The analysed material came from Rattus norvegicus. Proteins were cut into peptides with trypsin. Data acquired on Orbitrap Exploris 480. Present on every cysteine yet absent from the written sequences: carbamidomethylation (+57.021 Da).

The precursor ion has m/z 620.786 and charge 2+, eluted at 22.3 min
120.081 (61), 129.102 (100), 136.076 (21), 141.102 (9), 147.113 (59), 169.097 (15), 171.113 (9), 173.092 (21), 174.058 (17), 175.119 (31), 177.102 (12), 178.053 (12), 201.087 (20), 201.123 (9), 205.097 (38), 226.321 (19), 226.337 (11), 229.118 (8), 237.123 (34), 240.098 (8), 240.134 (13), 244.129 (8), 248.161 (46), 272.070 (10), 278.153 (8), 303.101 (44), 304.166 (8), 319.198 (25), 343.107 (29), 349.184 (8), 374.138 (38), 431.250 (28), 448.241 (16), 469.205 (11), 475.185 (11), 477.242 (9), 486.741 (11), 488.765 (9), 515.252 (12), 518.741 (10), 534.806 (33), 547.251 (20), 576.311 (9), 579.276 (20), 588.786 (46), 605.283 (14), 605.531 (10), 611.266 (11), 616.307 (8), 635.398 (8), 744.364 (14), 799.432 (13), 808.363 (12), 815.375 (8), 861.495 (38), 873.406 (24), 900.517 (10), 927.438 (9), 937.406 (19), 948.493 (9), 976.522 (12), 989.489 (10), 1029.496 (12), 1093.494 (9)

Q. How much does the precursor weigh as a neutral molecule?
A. 1239.557 Da = 2 × (m/z − 1.00728).

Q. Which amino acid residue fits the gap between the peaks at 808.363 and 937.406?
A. The step is 129.043; glutamate (E) has residue mass 129.043 and matches it.

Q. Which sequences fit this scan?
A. FGVEQDRM(ox)DK
Probability correct: 99%

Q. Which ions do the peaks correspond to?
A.
imm. F: 120.081
y1-H2O: 129.102
y1: 147.113
a2: 177.102
b2: 205.097
y2-H2O: 244.129
b3: 304.166
y7^2: 469.205
y8-CH4SO^2: 486.741
y9-CH4SO^2: 515.252
y8^2: 518.741
y9^2: 547.251
parent-CH4SO^2: 588.786
y5-CH4SO: 616.307
y6-CH4SO: 744.364
y6: 808.363
b7-NH3: 815.375
y7-CH4SO: 873.406
y7: 937.406
y9-CH4SO: 1029.496
y9: 1093.494

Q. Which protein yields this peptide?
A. Src substrate cortactin (Cttn, Q66HL2), residues 88 to 97; it is shared, with other genes numbering 1.

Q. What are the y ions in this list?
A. y1, y6, y7, y8 and y9.

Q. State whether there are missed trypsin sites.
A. Missed sites: 1, after R7.

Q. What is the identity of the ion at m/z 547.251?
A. The peak at m/z 547.251 is assigned to y9^2, which represents the last 9 residues (GVEQDRMDK), charge 2+.